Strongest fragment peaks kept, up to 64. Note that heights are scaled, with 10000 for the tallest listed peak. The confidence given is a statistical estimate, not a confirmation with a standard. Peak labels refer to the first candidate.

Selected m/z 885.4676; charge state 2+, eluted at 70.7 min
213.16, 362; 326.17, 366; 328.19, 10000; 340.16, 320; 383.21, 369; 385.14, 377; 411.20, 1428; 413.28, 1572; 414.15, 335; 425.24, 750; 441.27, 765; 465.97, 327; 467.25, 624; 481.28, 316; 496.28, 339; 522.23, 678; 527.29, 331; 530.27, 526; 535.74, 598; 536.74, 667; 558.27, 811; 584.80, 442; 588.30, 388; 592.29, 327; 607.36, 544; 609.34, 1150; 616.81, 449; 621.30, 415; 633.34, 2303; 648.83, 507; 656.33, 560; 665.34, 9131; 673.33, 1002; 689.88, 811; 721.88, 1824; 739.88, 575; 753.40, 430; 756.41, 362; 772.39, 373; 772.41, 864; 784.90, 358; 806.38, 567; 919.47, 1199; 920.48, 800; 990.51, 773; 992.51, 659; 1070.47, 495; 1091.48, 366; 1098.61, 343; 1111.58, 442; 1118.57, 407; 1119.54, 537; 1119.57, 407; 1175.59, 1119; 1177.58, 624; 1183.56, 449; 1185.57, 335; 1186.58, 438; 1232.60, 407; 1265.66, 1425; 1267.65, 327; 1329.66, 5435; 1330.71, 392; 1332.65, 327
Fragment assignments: 213.16 is b2 | 326.17 is internal-DLP | 328.19 is b3 | 340.16 is internal-PGGGA | 411.20 is internal-PGGGAA | 413.28 is a4 | 414.15 is internal-M[+15.9949]EH | 441.27 is b4 | 584.80 is y12-CH4SO++ | 588.30 is y11++ | 609.34 is y5-CH4SO | 616.81 is y12++ | 633.34 is y13-CH4SO++ | 656.33 is y13-H2O++ | 665.34 is y13++ | 673.33 is y5 | 721.88 is y14++ | 772.41 is y6 | 919.47 is y7 | 990.51 is y8 | 1118.57 is y10 | 1119.57 is y10 isotope | 1175.59 is y11 | 1232.60 is y12 | 1265.66 is y13-CH4SO | 1329.66 is y13
ID: VIDLPGGGAAFVM[+15.9949]EHLK 99%
Elemental formula: C80H128N20O23S
Monoisotopic mass: 1768.9182 Da
Error: +1.4 ppm
Share of listed intensity explained: 71%
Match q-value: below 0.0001
Protein's organism: Homo sapiens
Observed mass: 1768.921 Da

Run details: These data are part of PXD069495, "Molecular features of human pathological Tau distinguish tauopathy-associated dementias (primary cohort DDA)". The sample was taken from Homo sapiens. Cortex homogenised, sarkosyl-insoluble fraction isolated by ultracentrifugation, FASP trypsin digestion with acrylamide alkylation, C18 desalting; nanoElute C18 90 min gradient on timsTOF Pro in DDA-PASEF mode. Sample details: material: cerebral cortex; clinical group: chronic traumatic encephalopathy; extract: sarkosyl-insoluble fraction. The protease here was trypsin. Mass spectrometer: timsTOF Pro.